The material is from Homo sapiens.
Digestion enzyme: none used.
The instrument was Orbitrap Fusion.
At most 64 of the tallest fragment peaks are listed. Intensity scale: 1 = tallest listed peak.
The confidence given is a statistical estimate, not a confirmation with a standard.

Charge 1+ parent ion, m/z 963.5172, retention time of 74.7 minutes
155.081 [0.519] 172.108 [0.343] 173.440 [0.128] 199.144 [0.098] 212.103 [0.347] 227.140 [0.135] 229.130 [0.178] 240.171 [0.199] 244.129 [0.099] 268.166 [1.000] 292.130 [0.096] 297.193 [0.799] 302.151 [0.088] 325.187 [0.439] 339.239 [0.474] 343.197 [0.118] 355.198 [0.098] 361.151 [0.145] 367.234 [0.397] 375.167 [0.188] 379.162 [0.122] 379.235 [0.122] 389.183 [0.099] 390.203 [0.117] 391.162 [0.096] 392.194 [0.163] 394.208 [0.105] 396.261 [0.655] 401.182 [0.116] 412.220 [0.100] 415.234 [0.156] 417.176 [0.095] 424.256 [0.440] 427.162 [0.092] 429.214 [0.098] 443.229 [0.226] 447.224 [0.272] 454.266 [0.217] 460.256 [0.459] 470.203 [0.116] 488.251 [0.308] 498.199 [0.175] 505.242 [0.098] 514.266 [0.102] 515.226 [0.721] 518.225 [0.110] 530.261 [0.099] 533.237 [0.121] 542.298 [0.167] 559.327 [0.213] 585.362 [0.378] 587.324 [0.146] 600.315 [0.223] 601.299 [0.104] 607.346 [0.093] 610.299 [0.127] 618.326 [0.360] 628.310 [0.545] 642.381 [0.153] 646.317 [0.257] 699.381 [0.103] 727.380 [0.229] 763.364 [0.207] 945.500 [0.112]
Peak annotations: 515.226 = b6-H2O, 628.310 = b7-H2O, 585.362 = y6, 618.326 = a7, 646.317 = b7, 727.380 = b8-H2O, 642.381 = y7, 379.162 = b4, 533.237 = b6, 945.500 = prec-H2O, 505.242 = a6
Proposed peptide: SAYGPGLVSI (confidence 0.90)
Calculated mass: 962.5073 Da; Cleavages seen: 4 of 9; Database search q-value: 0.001; From protein: Band 4.1-like protein 2 (EPB41L2, O43491); Location: 575-584; Organism: Homo sapiens; Observed mass: 962.510 Da; Order taken from the database: S1-Y3, P5-G6, V8-I10